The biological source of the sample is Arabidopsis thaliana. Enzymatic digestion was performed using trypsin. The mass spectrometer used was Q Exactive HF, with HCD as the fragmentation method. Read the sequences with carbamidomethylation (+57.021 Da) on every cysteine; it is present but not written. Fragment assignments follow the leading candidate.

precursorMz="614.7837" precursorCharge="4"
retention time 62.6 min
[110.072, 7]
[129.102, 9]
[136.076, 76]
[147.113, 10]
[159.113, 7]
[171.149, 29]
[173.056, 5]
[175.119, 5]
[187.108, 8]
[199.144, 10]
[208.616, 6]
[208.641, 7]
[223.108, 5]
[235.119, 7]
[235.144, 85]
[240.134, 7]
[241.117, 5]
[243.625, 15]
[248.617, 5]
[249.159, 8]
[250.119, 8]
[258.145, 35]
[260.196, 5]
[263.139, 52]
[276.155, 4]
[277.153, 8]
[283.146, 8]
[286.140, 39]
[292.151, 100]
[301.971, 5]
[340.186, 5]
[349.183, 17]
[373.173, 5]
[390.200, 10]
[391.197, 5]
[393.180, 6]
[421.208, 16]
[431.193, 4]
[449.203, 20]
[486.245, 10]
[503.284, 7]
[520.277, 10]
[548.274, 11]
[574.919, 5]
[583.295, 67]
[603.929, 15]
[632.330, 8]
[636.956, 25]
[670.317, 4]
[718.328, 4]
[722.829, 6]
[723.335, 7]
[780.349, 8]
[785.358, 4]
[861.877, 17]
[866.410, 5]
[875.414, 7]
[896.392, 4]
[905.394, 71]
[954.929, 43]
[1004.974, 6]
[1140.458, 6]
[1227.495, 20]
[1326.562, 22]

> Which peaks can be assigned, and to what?
m/z 175.119: y1
m/z 349.183: y3
m/z 486.245: y4
m/z 243.625: y4^2
m/z 583.295: y5
m/z 292.151: y5^2
m/z 785.358: y7
m/z 393.180: y7^2
m/z 722.829: y13^2
m/z 780.349: y14^2
m/z 861.877: y15^2
m/z 574.919: y15^3
m/z 905.394: y16^2
m/z 603.929: y16^3
m/z 954.929: y17^2
m/z 636.956: y17^3
m/z 173.056: b2
m/z 286.140: b3
m/z 449.203: b4
m/z 548.274: b5
m/z 283.146: y5-H2O^2
m/z 896.392: y8-H2O
m/z 431.193: b4-H2O
m/z 258.145: a3
m/z 421.208: a4
m/z 520.277: a5
m/z 159.113: internal-VS-CO
m/z 171.149: internal-VV-CO
m/z 187.108: internal-VS
m/z 199.144: internal-VV
m/z 235.119: internal-PH
m/z 235.144: internal-YV-CO
m/z 249.159: internal-IY-CO
m/z 263.139: internal-YV
m/z 277.153: internal-IY
m/z 110.072: H immonium
m/z 136.076: Y immonium
m/z 723.335: y13^2 M+1

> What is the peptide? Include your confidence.
N(+0.98)GIYVVSYDRPGYGESDPHSSR, 98%

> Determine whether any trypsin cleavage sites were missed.
Missed cleavages: none.